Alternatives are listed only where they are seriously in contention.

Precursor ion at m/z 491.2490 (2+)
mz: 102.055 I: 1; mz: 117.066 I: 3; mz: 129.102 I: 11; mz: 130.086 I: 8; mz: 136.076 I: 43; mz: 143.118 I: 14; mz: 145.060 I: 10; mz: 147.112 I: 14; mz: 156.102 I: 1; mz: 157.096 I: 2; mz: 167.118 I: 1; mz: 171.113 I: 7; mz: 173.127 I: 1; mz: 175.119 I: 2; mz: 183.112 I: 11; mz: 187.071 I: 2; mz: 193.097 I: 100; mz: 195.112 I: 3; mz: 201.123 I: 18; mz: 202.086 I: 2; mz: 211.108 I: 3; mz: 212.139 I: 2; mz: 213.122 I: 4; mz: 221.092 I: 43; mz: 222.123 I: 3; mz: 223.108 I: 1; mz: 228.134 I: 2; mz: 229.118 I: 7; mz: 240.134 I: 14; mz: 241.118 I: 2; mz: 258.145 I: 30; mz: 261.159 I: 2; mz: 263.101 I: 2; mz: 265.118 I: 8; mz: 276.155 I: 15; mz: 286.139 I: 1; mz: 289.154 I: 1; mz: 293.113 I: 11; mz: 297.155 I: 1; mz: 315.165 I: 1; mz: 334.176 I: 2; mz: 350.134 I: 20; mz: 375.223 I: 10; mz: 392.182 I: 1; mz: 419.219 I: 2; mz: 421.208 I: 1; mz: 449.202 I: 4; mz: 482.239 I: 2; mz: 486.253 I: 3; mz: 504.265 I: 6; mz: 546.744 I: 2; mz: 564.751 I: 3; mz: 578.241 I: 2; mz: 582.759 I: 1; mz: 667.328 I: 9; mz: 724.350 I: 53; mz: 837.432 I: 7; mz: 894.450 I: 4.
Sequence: SGLGYEVEK, almost certain, 99%
Chemical formula: C43H68N10O16 | Monoisotopic mass: 980.4815 Da | Matched intensity: 90% | Cleavages seen: 8 of 8 | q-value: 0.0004 | Observed mass: 980.483 Da
Assignments:
mz: 102.055 I: 1 ann: imm. E; mz: 117.066 I: 3 ann: a2; mz: 129.102 I: 11 ann: y1-H2O; mz: 130.086 I: 8 ann: y1-NH3; mz: 136.076 I: 43 ann: imm. Y; mz: 143.118 I: 14 ann: internal GL-CO; mz: 145.060 I: 10 ann: b2; mz: 147.112 I: 14 ann: y1; mz: 156.102 I: 1 ann: unassigned; mz: 157.096 I: 2 ann: unassigned; mz: 167.118 I: 1 ann: unassigned; mz: 171.113 I: 7 ann: internal GL; mz: 173.127 I: 1 ann: unassigned; mz: 175.119 I: 2 ann: unassigned; mz: 183.112 I: 11 ann: unassigned; mz: 187.071 I: 2 ann: unassigned; mz: 193.097 I: 100 ann: internal GY-CO; mz: 195.112 I: 3 ann: unassigned; mz: 201.123 I: 18 ann: internal EV-CO; mz: 202.086 I: 2 ann: unassigned; mz: 211.108 I: 3 ann: internal EV-H2O; mz: 212.139 I: 2 ann: unassigned; mz: 213.122 I: 4 ann: unassigned; mz: 221.092 I: 43 ann: internal GY; mz: 222.123 I: 3 ann: unassigned; mz: 223.108 I: 1 ann: unassigned; mz: 228.134 I: 2 ann: internal GLG; mz: 229.118 I: 7 ann: internal EV; mz: 240.134 I: 14 ann: b3-H2O; mz: 241.118 I: 2 ann: unassigned; mz: 258.145 I: 30 ann: b3; mz: 261.159 I: 2 ann: unassigned; mz: 263.101 I: 2 ann: unassigned; mz: 265.118 I: 8 ann: internal YE-CO; mz: 276.155 I: 15 ann: y2; mz: 286.139 I: 1 ann: unassigned; mz: 289.154 I: 1 ann: unassigned; mz: 293.113 I: 11 ann: internal YE; mz: 297.155 I: 1 ann: b4-H2O; mz: 315.165 I: 1 ann: b4; mz: 334.176 I: 2 ann: internal LGY; mz: 350.134 I: 20 ann: internal GYE; mz: 375.223 I: 10 ann: y3; mz: 392.182 I: 1 ann: internal YEV; mz: 419.219 I: 2 ann: y7++; mz: 421.208 I: 1 ann: unassigned; mz: 449.202 I: 4 ann: internal GYEV; mz: 482.239 I: 2 ann: precursor-H2O++; mz: 486.253 I: 3 ann: y4-H2O; mz: 504.265 I: 6 ann: y4; mz: 546.744 I: 2 ann: unassigned; mz: 564.751 I: 3 ann: unassigned; mz: 578.241 I: 2 ann: unassigned; mz: 582.759 I: 1 ann: unassigned; mz: 667.328 I: 9 ann: y5; mz: 724.350 I: 53 ann: y6; mz: 837.432 I: 7 ann: y7; mz: 894.450 I: 4 ann: y8.

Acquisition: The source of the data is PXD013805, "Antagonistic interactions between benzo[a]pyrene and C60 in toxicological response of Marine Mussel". The sample is from Mytilus galloprovincialis. Conditions of this sample: material: digestive gland. Proteins were cut into peptides with trypsin. Which instrument? LTQ Orbitrap Velos.